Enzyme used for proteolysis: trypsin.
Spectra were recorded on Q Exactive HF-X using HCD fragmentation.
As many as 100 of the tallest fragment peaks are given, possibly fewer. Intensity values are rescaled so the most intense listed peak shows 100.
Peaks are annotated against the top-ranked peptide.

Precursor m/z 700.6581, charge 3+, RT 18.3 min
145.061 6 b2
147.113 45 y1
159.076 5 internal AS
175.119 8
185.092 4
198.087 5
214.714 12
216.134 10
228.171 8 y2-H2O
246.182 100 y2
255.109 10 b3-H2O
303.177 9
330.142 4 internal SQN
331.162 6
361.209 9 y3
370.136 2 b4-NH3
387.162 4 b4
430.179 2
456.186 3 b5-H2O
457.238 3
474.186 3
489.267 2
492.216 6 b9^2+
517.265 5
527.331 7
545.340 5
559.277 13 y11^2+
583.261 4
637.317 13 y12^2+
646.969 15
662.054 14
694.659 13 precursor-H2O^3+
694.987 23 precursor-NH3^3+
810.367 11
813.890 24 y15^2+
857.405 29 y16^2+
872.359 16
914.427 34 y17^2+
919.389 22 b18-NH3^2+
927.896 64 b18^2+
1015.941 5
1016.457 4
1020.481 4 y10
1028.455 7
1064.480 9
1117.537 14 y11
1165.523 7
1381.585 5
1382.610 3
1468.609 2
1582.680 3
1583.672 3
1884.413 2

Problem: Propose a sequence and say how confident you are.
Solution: {"GSQNSSEHRPPASSTSEDVK": "very high, 99%"}

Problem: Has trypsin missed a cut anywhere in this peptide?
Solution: Missed cleavages: none.

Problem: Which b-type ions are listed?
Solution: b2, b4, b9 and b18.

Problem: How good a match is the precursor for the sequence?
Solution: The expected m/z is 700.6578, making the error +0.4 ppm.